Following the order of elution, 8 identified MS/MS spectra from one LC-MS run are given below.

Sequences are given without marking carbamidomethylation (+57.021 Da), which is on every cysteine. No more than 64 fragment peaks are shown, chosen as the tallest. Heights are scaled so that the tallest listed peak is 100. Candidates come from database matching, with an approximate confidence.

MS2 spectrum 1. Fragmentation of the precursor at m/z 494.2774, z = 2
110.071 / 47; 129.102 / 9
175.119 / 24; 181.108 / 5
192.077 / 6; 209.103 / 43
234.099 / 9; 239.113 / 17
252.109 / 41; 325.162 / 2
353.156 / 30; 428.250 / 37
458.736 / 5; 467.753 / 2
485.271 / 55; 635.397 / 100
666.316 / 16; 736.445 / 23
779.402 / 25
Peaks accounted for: 175.119 is y1 +R | 635.397 is y5 | 736.445 is y6 +T | 252.109 is b3 +GGH | 353.156 is b4 +T | 428.250 is y7-H2O++ | 234.099 is b3-H2O | 325.162 is a4 | 485.271 is parent-H2O++ | 239.113 is int(HT) | 110.071 is imm H
Assignment: GGHTPHILR
Confidence in the match: high
Chemical formula: C43H70N16O11
Mass error: -0.8 ppm
Intensity explained: 78%
Source protein: Propionyl-CoA:succinate CoA transferase (scpC, Q88RH5)
Order not shown by the fragments: G1-H3, P5-L8

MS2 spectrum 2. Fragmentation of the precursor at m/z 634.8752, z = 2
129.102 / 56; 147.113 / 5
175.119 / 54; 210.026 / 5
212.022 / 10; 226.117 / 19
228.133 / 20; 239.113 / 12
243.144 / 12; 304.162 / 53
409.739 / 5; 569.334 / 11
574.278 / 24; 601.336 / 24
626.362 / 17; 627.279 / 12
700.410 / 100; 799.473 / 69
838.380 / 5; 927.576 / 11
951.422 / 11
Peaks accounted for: 175.119 is y1 +R | 601.336 is y5 | 700.410 is y6 +V | 799.473 is y7 +V | 927.576 is y8 +K | 228.133 is b3 +GGI | 569.334 is b6 +NKV | 626.362 is parent-NH3++ | 243.144 is int(NK)
Assignment: GGINKVVVQQAR
Confidence in the match: very high
Chemical formula: C54H97N19O16
Mass error: -0.2 ppm
Intensity explained: 60%
Source protein: Cointegrate resolution protein T Tn4652 (tnpT-II, Q88HW4)
Order not shown by the fragments: G1-I3, V8-A11

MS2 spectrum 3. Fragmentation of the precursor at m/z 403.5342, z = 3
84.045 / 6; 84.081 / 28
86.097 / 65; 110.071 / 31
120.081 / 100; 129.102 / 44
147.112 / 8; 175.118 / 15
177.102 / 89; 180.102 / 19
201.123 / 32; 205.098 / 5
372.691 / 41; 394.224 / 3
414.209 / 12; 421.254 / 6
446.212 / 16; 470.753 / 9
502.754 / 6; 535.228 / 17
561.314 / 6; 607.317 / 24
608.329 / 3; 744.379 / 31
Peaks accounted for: 175.118 is y1 +R | 421.254 is y3 +FV | 607.317 is y5 +AD | 744.379 is y6 +H | 372.691 is y6++ | 446.212 is y7++ +M[Oxidation] | 502.754 is y8++ +I | 205.098 is b2 +GF | 414.209 is y7-CH4SO++ | 470.753 is y8-CH4SO++ | 177.102 is a2 | 86.097 is imm L/I | 110.071 is imm H | 120.081 is imm F
Assignment: GFIM[Oxidation]HADFVR
Confidence in the match: very high
Chemical formula: C55H81N15O14S
Mass error: -0.0 ppm
Intensity explained: 73%
Source protein: Large ribosomal subunit protein bL25 (rplY, Q88PX7)
Order not shown by the fragments: G1-F2, A6-D7, F8-V9

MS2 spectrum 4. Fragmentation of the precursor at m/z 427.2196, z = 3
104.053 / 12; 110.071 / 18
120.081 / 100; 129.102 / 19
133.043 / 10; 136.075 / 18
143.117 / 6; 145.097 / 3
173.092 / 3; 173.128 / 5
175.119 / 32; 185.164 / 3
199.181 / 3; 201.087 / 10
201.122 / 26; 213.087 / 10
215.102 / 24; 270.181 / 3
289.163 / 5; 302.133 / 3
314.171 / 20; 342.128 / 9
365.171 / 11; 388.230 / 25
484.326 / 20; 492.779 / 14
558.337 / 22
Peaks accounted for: 175.119 is y1 +R | 289.163 is y2 +N | 388.230 is y3 +V | 558.337 is y5 +GI | 173.092 is b2 +TA | 302.133 is b3 +E | 145.097 is a2 | 201.087 is int(AE) | 270.181 is int(GIV) | 314.171 is int(AEL) | 120.081 is imm F | 133.043 is imm C(cam)
Assignment: TAELFCGIVNR
Confidence in the match: very high
Chemical formula: C55H90N16O17S
Mass error: -1.6 ppm
Intensity explained: 54%
Source protein: Ribonuclease T (rnt, Q88NW8)
Order not shown by the fragments: T1-A2, L4-C6, G7-I8

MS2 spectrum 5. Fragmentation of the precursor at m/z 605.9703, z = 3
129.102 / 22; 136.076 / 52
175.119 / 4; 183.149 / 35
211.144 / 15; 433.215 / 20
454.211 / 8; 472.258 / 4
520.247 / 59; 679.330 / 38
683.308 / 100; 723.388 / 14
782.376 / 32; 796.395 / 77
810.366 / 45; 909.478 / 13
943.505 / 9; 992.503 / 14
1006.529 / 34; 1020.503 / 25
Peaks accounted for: 175.119 is y1 +R | 433.215 is y4 +GNS | 520.247 is y5 +S | 683.308 is y6 +Y | 796.395 is y7 +L | 909.478 is y8 +I | 1006.529 is y9 +P | 679.330 is b6 | 810.366 is b7 +M | 454.211 is b8++ +P | 1020.503 is b9 +I | 782.376 is a7 | 183.149 is int(PI-CO) | 211.144 is int(PI) | 136.076 is imm Y
Assignment: GRFGFNMPILYSGNSR
Confidence in the match: very high
Chemical formula: C81H122N24O22S
Mass error: +0.2 ppm
Intensity explained: 90%
Source protein: 2-ketoaldonate reductase / hydroxypyruvate/glyoxylate reductase (ghrB, Q88NF1)
Order not shown by the fragments: G1-N6, G13-S15

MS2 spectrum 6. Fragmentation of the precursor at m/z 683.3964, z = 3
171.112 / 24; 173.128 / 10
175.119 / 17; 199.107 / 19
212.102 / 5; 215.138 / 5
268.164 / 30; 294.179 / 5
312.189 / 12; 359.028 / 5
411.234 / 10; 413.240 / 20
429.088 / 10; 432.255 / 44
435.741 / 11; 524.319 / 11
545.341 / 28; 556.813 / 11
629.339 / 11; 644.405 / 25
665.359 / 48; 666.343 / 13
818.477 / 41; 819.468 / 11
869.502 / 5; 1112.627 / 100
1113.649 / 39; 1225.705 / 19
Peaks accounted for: 175.119 is y1 +R | 432.255 is y4 +GLS | 545.341 is y5 +L | 644.405 is y6 +V | 1112.627 is y10 | 556.813 is y10++ | 1225.705 is y11 +L | 818.477 is y15++ | 199.107 is b2 +TP | 312.189 is b3 +L | 413.240 is b4 +T | 869.502 is y8-NH3 | 294.179 is b3-H2O | 171.112 is a2 | 212.102 is int(PN) | 215.138 is int(LT) | 411.234 is int(PNAK) | 524.319 is int(PNAKL)
Assignment: TPLTPNAKLPEEIVLGLSR
Confidence in the match: very high
Chemical formula: C92H158N24O28
Mass error: -0.2 ppm
Intensity explained: 68%
Source protein: Esterified fatty acid cis/trans isomerase (cti, Q88KB4)
Order not shown by the fragments: T1-P2, P5-K8, P10-I13, G16-S18

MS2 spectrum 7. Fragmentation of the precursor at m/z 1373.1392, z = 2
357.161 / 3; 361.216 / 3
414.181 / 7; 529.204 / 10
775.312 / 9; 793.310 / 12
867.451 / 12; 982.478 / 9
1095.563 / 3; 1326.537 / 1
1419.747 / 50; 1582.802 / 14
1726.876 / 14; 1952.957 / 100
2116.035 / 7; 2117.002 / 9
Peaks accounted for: 361.216 is y3 +SVR | 867.451 is y7 | 982.478 is y8 +D | 1095.563 is y9 +I | 1419.747 is y12 +PQV | 1582.802 is y13 +Y | 1726.876 is y15 +GS | 1952.957 is y17 +PE | 2116.035 is y18 +Y | 414.181 is b4 | 529.204 is b5 +D | 793.310 is b7 +TY | 1326.537 is b12 | 775.312 is b7-H2O
Assignment: GPMQDTYPEGSYPQVIDELTYSVR
Confidence in the match: high
Chemical formula: C121H181N29O42S
Mass error: -0.0 ppm
Intensity explained: 95%
Source protein: Gluconate 2-dehydrogenase flavoprotein subunit (PP_3383, Q88HH5)
Order not shown by the fragments: G1-Q4, P8-E9, G10-S11, P13-V15, E18-Y21, S22-R24

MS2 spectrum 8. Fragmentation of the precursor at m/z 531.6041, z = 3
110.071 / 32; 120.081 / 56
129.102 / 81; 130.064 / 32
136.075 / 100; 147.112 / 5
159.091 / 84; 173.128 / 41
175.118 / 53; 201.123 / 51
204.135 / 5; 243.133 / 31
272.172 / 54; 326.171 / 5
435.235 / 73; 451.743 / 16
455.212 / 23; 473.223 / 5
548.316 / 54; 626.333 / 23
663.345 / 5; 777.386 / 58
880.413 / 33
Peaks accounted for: 175.118 is y1 +R | 272.172 is y2 +P | 435.235 is y3 +Y | 548.316 is y4 +L | 663.345 is y5 +D | 777.386 is y6 +N | 473.223 is b4 | 326.171 is b3-H2O | 455.212 is b4-H2O | 243.133 is int(LE) | 136.075 is imm Y
Assignment: ETLEMIVNDLYPR
Confidence in the match: very high
Chemical formula: C70H113N17O23S
Mass error: -0.7 ppm
Intensity explained: 50%
Source protein: D-amino acid dehydrogenase 2 (dadA2, Q88CB1)
Order not shown by the fragments: E1-E4, M5-V7

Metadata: The sample was sourced from Pseudomonas putida KT2440. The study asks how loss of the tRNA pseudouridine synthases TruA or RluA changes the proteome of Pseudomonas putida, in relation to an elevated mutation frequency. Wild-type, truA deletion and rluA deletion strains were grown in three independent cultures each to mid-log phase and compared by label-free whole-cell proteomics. Conditions of this sample: strain: PaW85 (KT2440 isogenic); material: whole cells; genotype: truA deletion; medium: M9 glucose + casamino acids; time: mid-log phase. The proteins were cleaved with trypsin. Mass spectrometer: LTQ Orbitrap XL.